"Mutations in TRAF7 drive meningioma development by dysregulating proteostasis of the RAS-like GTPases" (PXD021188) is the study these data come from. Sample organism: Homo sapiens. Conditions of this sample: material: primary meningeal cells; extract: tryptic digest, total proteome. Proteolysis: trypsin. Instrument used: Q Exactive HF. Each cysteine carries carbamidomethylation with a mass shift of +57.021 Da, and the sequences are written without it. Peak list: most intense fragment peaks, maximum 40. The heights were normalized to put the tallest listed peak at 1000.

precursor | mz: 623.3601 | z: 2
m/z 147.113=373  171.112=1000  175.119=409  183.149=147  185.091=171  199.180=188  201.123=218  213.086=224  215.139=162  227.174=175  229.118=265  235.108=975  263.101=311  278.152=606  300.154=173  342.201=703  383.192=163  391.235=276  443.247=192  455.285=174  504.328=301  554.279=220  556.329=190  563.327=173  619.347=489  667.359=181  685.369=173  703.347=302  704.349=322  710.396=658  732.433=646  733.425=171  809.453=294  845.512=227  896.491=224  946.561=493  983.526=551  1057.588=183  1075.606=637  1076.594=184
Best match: AVETLLDLIMK [very strong, 99%]
Molecular formula: C56H100N12O17S
Monoisotopic mass: 1244.7050 Da
Precursor mass error: +0.5 ppm
Intensity explained: 54%
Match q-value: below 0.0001
From protein: Ras-related protein Rab-27B (RAB27B, O00194)
Protein positions: 173-183
Taxon: Homo sapiens
Neutral mass: 1244.706 Da
Fragment ions: [(171.11, "b2"), (342.20, "internal LLD"), (732.43, "y6"), (1075.61, "y9"), (278.15, "y2"), (946.56, "y8"), (619.35, "y5"), (147.11, "y1"), (391.24, "y3"), (229.12, "internal VE"), (845.51, "y7"), (201.12, "internal VE-CO"), (443.25, "internal VETL"), (199.18, "internal LL-CO"), (1057.59, "y9-H2O"), (227.17, "internal LL"), (455.29, "internal LLDL"), (300.15, "b3"), (383.19, "b4-H2O"), (215.14, "internal TL")]